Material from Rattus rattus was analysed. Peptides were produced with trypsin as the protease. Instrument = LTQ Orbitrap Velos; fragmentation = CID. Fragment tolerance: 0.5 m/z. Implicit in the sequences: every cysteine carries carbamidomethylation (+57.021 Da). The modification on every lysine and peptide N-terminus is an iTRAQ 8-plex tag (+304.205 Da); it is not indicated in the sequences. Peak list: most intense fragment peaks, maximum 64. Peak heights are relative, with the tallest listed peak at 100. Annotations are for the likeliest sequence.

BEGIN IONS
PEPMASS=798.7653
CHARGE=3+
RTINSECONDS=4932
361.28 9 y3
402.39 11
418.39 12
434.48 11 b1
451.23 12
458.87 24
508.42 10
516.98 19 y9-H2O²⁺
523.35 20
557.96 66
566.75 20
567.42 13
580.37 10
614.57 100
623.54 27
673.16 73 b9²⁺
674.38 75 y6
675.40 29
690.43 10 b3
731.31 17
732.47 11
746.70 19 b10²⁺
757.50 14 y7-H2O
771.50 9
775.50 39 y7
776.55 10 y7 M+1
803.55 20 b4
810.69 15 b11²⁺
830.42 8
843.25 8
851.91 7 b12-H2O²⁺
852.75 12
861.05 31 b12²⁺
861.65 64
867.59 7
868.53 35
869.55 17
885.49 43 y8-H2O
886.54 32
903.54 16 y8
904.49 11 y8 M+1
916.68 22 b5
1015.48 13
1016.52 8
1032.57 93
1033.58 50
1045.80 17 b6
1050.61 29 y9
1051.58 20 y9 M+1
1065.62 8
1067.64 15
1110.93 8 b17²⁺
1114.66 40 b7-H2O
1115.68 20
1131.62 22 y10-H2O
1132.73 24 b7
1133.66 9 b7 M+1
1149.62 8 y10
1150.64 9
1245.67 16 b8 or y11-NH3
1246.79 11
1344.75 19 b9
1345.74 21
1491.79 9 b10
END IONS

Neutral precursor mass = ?
It comes to 2393.274 Da, via (m/z − 1.00728) × 3.

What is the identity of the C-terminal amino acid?
R (arginine).

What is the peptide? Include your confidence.
1. EQQLLESLVFQTPTDVSR (firm, 99%)

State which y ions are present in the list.
y3, y6, y7, y8, y9 and y10.